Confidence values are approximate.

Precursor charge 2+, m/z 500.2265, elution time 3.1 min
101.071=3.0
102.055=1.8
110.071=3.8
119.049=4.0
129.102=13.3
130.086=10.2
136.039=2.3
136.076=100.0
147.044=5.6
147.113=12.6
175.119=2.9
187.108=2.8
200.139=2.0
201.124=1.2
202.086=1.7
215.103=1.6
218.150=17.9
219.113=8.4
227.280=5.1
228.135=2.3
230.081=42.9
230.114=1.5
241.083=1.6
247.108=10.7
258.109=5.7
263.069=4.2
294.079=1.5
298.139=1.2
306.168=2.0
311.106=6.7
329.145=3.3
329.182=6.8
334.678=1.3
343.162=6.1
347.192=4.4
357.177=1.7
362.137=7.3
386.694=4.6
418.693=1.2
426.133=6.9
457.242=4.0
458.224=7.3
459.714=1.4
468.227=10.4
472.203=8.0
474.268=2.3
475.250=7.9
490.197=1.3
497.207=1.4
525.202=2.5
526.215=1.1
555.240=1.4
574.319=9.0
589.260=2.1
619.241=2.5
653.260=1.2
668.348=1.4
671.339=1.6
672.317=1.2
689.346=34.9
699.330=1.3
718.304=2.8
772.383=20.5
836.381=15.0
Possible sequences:
  YM(+15.99)DVQEAK (99%)
Mass error: +0.5 ppm
Intensity explained: 80%
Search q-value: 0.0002
Observed mass: 998.438 Da
Stretches of unproven order: none
Matched peaks: 101.071 -> immonium Q, 102.055 -> immonium E, 129.102 -> y1-H2O, 130.086 -> y1-NH3, 136.076 -> immonium Y, 147.113 -> y1, 187.108 -> DV-CO internal, 200.139 -> y2-H2O, 201.124 -> y2-NH3, 215.103 -> DV internal, 218.150 -> y2, 228.135 -> VQ internal, 230.114 -> QE-CO internal, 247.108 -> b2-CH4SO, 258.109 -> QE internal, 263.069 -> M(+15.99)D internal, 311.106 -> b2, 329.145 -> QEA internal, 329.182 -> y3-H2O, 343.162 -> DVQ internal, 347.192 -> y3, 357.177 -> VQE internal, 362.137 -> b3-CH4SO, 386.694 -> y7-CH4SO^2+, 418.693 -> y7^2+, 426.133 -> b3, 457.242 -> y4-H2O, 458.224 -> y4-NH3, 468.227 -> p-CH4SO^2+, 472.203 -> DVQE internal, 475.250 -> y4, 490.197 -> M(+15.99)DVQ internal, 497.207 -> a4, 525.202 -> b4, 574.319 -> y5, 589.260 -> b5-CH4SO, 653.260 -> b5, 671.339 -> y6-H2O, 672.317 -> y6-NH3, 689.346 -> y6, 718.304 -> b6-CH4SO, 772.383 -> y7-CH4SO, 836.381 -> y7

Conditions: Digestion enzyme: trypsin. Fragmented using HCD.